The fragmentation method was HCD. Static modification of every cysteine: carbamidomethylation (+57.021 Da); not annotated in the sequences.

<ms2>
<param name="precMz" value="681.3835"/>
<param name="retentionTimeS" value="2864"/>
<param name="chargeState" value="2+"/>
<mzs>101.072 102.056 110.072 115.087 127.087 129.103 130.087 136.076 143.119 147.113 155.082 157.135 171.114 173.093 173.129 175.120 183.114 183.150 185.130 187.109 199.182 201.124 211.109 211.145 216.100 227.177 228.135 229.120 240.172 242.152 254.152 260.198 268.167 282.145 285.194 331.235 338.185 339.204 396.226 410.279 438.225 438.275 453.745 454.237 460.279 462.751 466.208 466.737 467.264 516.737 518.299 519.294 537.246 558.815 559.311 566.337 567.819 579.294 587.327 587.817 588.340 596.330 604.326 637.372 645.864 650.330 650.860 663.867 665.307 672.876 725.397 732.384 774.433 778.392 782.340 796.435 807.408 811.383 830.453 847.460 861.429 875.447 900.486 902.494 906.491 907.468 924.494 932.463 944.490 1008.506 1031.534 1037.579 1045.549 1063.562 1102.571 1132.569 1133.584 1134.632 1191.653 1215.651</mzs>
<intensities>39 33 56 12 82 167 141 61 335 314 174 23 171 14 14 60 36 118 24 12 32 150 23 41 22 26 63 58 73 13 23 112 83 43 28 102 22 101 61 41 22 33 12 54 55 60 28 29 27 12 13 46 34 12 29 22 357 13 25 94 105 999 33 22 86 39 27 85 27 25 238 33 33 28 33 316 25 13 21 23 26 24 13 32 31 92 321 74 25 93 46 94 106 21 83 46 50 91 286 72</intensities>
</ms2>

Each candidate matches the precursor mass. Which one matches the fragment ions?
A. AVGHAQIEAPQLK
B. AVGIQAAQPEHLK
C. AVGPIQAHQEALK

(C)
Number of matched b and y ions: 11 for A, 11 for B and 26 for C.

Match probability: 0.99
Assignments:
- 101.072: immonium Q
- 102.056: immonium E
- 110.072: immonium H
- 127.087: int. GP-CO
- 129.103: y1-H2O
- 130.087: y1-NH3
- 143.119: a2
- 147.113: y1
- 155.082: int. GP
- 157.135: int. AL-CO
- 171.114: b2
- 183.150: int. PI-CO
- 185.130: int. AL
- 211.145: int. PI
- 228.135: b3
- 242.152: int. IQ
- 254.152: int. VGP
- 260.198: y2
- 268.167: int. GPI
- 331.235: y3
- 339.204: int. PIQ
- 396.226: int. GPIQ
- 410.279: a5
- 438.275: b5
- 453.745: y8-H2O++
- 454.237: y8-NH3++
- 460.279: y4
- 462.751: y8++
- 466.208: int. AHQE
- 519.294: y9++
- 558.815: y10-H2O++
- 559.311: y10-NH3++
- 566.337: b6
- 567.819: y10++
- 587.327: y11-H2O++
- 587.817: y11-NH3++
- 588.340: y5
- 596.330: y11++
- 637.372: b7
- 645.864: y12++
- 672.876: precursor-NH3++
- 725.397: y6
- 774.433: b8
- 796.435: y7
- 902.494: b9
- 906.491: y8-H2O
- 907.468: y8-NH3
- 924.494: y8
- 1031.534: b10
- 1037.579: y9
- 1102.571: b11
- 1134.632: y10
- 1191.653: y11
- 1215.651: b12